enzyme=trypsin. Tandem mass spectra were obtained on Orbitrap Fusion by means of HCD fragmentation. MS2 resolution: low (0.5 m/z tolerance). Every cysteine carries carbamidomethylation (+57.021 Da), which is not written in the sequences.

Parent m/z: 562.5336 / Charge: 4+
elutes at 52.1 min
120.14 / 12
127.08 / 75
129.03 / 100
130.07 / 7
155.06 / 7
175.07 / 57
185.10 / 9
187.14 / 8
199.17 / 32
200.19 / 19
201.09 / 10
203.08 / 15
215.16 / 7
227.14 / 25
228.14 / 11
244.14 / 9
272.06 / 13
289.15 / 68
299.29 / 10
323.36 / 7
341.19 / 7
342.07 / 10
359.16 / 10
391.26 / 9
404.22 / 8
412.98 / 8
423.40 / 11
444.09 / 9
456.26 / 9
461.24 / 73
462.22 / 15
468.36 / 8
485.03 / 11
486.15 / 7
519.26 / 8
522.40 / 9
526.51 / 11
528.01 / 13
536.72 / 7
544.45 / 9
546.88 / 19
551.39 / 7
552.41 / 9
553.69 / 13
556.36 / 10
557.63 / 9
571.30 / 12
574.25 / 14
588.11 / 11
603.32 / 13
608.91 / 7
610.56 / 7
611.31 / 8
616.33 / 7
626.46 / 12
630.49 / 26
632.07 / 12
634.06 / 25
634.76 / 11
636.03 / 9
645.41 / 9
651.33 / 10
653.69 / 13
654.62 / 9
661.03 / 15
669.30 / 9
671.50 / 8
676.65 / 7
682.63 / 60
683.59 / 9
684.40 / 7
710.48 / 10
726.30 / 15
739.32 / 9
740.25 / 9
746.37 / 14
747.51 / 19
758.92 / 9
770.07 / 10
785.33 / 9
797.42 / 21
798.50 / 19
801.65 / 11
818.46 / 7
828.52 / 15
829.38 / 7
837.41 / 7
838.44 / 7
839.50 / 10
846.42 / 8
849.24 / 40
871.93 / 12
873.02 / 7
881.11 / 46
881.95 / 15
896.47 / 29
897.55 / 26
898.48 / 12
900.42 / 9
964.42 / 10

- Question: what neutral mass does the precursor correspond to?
  2246.105 Da. Working: subtract the proton mass 1.00728 from the m/z, then multiply by 4.

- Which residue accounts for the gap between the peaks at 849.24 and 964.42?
  The distance between the peaks is 115.18, which fits the residue mass of aspartate (D), 115.03.

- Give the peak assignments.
  y1 at 175.07 | b2-H2O at 185.10 | b2 at 203.08 | b5++ at 244.14 | y2 at 289.15 | y6++ at 323.36 | b4-H2O at 341.19 | b4 at 359.16 | y3 at 404.22 | y4 at 461.24 | y4 isotope at 462.22 | y10++ at 546.88 | a6 or y5-H2O at 556.36 | y5 at 574.25 | y11++ at 603.32 | y6 at 645.41 | y19+++ at 682.63 | y13++ at 710.48 | b16-H2O++ or b8 at 828.52 | b16++ at 837.41 | y8 at 849.24 | y16++ at 881.11 | y9 at 964.42

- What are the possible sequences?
  #1 AMGVKPEDLTLKDGM(+15.99)AIGDNR: 99%

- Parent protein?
  Xanthine dehydrogenase family protein molybdopterin-binding subunit (N4G62_02770, A0ABU5LM02, Sphingomonas sanguinis), residues 548 to 568.

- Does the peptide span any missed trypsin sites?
  The peptide has 1, after K12.

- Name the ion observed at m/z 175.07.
  The ion y1 gives the peak at m/z 175.07; it corresponds to the last residue (R), charge 1+.